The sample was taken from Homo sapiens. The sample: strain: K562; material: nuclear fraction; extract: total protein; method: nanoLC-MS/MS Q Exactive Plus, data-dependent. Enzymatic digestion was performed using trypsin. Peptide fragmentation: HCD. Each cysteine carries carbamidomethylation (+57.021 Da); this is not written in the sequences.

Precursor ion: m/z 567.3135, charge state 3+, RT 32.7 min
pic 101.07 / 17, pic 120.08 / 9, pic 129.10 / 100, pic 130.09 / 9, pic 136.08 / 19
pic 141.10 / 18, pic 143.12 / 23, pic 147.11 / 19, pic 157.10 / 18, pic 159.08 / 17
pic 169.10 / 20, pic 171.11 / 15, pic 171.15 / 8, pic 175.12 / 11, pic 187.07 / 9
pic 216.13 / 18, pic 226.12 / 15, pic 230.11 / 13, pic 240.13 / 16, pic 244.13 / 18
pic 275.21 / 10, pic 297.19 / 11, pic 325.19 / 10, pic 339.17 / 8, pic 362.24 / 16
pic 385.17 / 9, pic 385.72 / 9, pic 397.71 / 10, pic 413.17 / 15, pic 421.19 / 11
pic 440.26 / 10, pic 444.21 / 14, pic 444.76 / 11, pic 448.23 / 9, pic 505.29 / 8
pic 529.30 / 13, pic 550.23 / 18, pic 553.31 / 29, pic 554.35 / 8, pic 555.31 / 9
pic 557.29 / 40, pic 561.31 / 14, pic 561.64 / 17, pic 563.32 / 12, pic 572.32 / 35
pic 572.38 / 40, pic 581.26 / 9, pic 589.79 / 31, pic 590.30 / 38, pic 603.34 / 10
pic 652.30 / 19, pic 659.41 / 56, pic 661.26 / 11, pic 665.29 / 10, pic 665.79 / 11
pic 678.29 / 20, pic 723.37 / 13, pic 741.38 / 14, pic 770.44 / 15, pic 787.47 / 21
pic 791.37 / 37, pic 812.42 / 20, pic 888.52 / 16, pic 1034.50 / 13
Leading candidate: DAKEIPSATQSPISKK
ID confidence: confident
Mods: none; Molecular formula: C73H126N20O26; Monoisotopic mass: 1698.9152 Da; Precursor error: +2.0 ppm; Explained intensity: 50%; Taxon: Homo sapiens; Neutral mass: 1698.919 Da; Order not shown by the fragments: D1-A2, K3-E4, P6-S7, P12-I13
Ions assigned: 129.10 -> y1-H2O+, 659.41 -> y6+, 572.38 -> y5+, 557.29 -> b5+, 572.32 -> y11++, 787.47 -> y7+, 812.42 -> b8+, 147.11 -> y1+, 101.07 -> Imm-Q, 561.64 -> prec-NH3+++, 159.08 -> a2+, 888.52 -> y8+, 362.24 -> y3+, 770.44 -> y7-NH3+, 444.21 -> b4+, 561.31 -> prec-H2O+++, 741.38 -> b7+, 723.37 -> b7-H2O+, 563.32 -> y11-H2O++, 444.76 -> y8++, 275.21 -> y2+, 397.71 -> b8-H2O++, 448.23 -> b9-H2O++, 130.09 -> y1-NH3+, 385.72 -> y7-NH3++, 187.07 -> b2+, 505.29 -> y14+++